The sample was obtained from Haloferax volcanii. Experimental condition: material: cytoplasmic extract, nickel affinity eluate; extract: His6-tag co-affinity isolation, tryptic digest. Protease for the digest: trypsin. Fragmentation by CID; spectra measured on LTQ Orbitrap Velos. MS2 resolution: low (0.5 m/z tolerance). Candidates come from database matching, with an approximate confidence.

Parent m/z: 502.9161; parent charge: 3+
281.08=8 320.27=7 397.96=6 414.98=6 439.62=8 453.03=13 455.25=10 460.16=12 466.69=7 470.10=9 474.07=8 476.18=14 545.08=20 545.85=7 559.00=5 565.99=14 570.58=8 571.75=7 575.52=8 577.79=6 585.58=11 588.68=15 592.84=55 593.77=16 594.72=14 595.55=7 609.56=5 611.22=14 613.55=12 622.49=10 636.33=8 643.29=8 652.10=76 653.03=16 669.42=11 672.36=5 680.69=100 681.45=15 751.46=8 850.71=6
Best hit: FGDVTHVEANYVR
Posterior probability: 99%
Modified residues: none
Chemical formula: C67H99N19O21
Calculated monoisotopic mass: 1505.7263 Da
Assigned peaks: 545.08 -> y9 2+ | 622.49 -> y5 | 652.10 -> y11 2+ | 680.69 -> y12 2+ | 751.46 -> y6